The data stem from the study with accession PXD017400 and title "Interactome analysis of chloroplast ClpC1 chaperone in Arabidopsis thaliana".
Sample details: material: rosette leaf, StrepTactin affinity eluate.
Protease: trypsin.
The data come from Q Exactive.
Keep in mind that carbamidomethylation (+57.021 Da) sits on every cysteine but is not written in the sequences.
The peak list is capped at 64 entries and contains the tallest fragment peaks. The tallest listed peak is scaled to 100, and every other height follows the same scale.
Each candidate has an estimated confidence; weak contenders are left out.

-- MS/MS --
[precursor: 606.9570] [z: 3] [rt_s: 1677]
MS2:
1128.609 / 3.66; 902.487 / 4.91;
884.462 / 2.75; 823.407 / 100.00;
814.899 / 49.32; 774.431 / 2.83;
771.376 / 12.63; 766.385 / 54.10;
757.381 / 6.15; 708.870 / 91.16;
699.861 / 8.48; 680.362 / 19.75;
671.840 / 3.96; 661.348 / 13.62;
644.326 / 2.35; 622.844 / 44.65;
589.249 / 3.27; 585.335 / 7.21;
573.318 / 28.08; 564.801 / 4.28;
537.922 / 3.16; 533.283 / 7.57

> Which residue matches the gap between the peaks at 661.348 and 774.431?
Measured gap 113.083 versus residue mass 113.084: a match to leucine or isoleucine (L/I).

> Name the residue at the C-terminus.
Arginine, i.e. R.

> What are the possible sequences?
(ac)-MNDGDVSRQIQQMVR
Posterior probability: 99%

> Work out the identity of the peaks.
533.283 [y4]; 564.801 [y9-NH3++]; 573.318 [y9++]; 622.844 [y10++]; 644.326 [y5-NH3]; 661.348 [y5]; 671.840 [y11-NH3++]; 680.362 [y11++]; 699.861 [y12-H2O++]; 708.870 [y12++]; 757.381 [y13-H2O++]; 766.385 [y13++]; 774.431 [y6]; 814.899 [y14-NH3++]; 823.407 [y14++]; 902.487 [y7]; 1128.609 [y9-NH3]

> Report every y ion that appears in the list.
y4, y5, y6, y7, y9, y10, y11, y12, y13 and y14.

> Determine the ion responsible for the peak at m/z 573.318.
The ion y9++ accounts for m/z 573.318: the last 9 residues (SRQIQQMVR), charge 2+.

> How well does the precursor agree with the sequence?
That is an error of -1.1 ppm, since the calculated m/z is 606.9577.